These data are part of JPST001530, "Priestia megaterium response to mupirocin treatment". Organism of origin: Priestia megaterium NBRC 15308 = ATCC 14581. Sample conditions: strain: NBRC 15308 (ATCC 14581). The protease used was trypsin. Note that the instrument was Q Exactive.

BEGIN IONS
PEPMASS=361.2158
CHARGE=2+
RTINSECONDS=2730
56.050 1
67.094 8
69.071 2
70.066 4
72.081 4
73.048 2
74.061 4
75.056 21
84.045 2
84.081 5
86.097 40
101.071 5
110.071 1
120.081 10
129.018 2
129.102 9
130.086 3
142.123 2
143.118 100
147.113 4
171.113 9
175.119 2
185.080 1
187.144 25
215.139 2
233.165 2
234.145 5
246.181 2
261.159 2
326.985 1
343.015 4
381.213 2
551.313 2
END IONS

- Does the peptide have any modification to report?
  No.

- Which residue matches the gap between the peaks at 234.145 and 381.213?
  The spacing comes out at 147.068. That corresponds to phenylalanine (F), residue mass 147.068.

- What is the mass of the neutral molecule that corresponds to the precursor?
  Neutral mass: 720.417 Da; formula: (m/z − 1.00728) × 2.

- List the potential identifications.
  #1 GIGLFSK, probability 90%

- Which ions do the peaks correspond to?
  147.113 y(1), 234.145 y(2), 381.213 y(3), 551.313 y(5), 171.113 b(2), 129.102 y(1)-H2O, 130.086 y(1)-NH3, 143.118 a(2), 233.165 int. LF-CO, 261.159 int. LF, 84.081 imm K-NH3, 86.097 imm L/I, 120.081 imm F